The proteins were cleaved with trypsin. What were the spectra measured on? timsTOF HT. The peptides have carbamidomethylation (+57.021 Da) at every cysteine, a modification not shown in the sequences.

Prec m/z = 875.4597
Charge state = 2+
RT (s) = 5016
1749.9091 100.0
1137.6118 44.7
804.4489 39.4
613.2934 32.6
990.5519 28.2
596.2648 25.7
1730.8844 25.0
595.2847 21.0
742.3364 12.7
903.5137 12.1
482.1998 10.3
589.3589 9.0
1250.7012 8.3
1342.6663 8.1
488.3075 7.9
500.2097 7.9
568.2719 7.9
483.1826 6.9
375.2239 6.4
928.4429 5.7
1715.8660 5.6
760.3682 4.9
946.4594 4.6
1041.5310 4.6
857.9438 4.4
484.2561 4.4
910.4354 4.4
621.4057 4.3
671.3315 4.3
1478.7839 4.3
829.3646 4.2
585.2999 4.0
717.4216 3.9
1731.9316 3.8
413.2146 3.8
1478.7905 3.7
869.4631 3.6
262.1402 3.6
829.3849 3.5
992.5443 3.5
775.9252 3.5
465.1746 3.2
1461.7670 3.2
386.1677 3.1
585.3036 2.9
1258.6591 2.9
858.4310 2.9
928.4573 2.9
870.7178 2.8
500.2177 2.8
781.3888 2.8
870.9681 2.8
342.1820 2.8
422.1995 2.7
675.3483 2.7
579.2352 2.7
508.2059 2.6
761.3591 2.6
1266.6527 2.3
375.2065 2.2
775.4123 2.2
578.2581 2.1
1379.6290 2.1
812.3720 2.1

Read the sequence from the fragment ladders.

At charge 2+, a precursor m/z of 875.4597 gives a neutral mass of 1748.905 Da.

y-ion ladder, read starting at the C-terminus, from H2O plus a proton (19.018):
y2 262.1402: +243.1224 = maybe D + K, or R + S; order not shown
y3 375.2239: +113.0837 = L/I
y4 488.3075: +113.0836 = L/I
y5 589.3589: +101.0514 = T
y6 717.4216: +128.0627 = Q
y7 804.4489: +87.0273 = S
y8 903.5137: +99.0648 = V
y9 990.5519: +87.0382 = S
y10 1137.6118: +147.0599 = F
y11 1250.7012: +113.0894 = L/I
y13 1478.7839: +228.0827 = maybe M + P, or N + N; order not shown
Gap from the last y ion to MH+: 271.13 = maybe D + R; order not shown

Beginning at a proton (1.007), read the b ions from the N-terminus:
b? 386.1677: +385.1604 = a stretch that the mass alone does not identify
b? 500.2097: +114.0420 = N
b? 613.2934: +113.0837 = L/I
b? 760.3682: +147.0748 = F
b? 946.4594: +186.0912 = maybe W, or S + V; order not shown

Given the precursor mass, the b ion at 386.1677 and the y ion at 1478.7839 break bonds that are 114.03 apart: N

From these steps alone: <271.13>NNLFSVSQTLL<243.1224>. Leu and Ile weigh the same, so both are written L.

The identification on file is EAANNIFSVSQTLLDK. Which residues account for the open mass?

- EAA: calculated 271.117, observed 271.13
- DK: calculated 243.122, observed 243.1224
Whole peptide: calculated 1748.894 Da, measured 1748.905.

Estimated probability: 0.99
Interpreted peaks: p at 1749.9091, y10 at 1137.6118, y7 at 804.4489, b6 at 613.2934, y9 at 990.5519, b6-NH3 at 596.2648, b6-H2O at 595.2847, y8 at 903.5137, b5-H2O at 482.1998, y5 at 589.3589, y11 at 1250.7012, y4 at 488.3075, b5 at 500.2097, b5-NH3 at 483.1826, y3 at 375.2239, b7 at 760.3682, b9 at 946.4594, y13 at 1478.7839, a6 at 585.2999, y6 at 717.4216, internal ANNI at 413.2146, y2 at 262.1402, b8-H2O at 829.3849, y13-NH3 at 1461.7670, b4 at 386.1677, b9-H2O at 928.4573, y14^2 at 775.4123